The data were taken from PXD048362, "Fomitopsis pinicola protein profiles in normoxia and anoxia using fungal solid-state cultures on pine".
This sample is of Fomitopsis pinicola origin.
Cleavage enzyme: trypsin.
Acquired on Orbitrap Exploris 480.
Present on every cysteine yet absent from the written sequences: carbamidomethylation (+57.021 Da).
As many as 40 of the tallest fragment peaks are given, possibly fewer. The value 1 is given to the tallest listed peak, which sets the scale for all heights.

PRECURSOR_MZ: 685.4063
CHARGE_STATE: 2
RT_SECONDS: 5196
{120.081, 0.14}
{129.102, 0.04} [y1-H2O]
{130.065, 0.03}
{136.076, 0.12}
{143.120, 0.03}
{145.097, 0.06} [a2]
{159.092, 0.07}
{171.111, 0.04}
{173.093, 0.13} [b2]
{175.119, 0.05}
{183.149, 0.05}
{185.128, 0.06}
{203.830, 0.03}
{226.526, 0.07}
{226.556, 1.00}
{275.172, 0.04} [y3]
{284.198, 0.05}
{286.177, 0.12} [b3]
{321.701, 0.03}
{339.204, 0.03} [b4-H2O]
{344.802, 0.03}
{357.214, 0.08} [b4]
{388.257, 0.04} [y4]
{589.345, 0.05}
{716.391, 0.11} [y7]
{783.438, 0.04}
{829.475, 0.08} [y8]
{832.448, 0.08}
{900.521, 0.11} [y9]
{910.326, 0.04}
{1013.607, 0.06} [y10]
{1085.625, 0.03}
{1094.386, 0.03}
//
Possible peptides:
#1 TALALAIAQELGAK | 0.99
PTMs: none | Precursor mass error: +0.3 ppm | Bonds covered: 8 of 13 | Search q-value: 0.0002 | Measured neutral mass: 1368.798 Da | Order not fixed by the main ion series: T1-A2, A8-E10, G12-K14